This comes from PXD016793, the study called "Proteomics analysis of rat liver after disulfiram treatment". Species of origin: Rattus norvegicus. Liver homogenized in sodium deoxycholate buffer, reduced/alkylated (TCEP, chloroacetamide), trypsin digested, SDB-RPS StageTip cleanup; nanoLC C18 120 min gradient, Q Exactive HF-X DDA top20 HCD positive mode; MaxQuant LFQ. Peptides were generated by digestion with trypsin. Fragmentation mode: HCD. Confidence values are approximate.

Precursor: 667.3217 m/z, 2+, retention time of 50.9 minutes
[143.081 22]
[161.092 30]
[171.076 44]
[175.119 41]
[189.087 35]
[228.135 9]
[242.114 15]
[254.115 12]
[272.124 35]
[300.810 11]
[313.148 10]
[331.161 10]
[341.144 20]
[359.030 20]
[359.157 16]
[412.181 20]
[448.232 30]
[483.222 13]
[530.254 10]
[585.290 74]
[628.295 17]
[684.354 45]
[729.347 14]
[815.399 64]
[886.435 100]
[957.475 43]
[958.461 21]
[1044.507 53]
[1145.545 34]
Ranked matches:
1) STTSAAMVHC[Carbamidomethyl]LR - confident, 99%
Modifications: carbamidomethylation on C10
Elemental formula: C53H92N18O18S2
Bonds covered: 9 of 11
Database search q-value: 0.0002
Protein: Carboxylic ester hydrolase (rCG_44286, A6KD47)
Organism: Rattus norvegicus
Order not fixed by the main ion series: S1-T2, C10-L11
Fragment ions:
m/z 143.081: int. AA
m/z 161.092: a2
m/z 171.076: b2-H2O
m/z 175.119: y1
m/z 189.087: b2
m/z 272.124: b3-H2O
m/z 331.161: int. TSAA
m/z 359.157: b4-H2O
m/z 448.232: y3
m/z 585.290: y4
m/z 684.354: y5
m/z 815.399: y6
m/z 886.435: y7
m/z 957.475: y8
m/z 1044.507: y9
m/z 1145.545: y10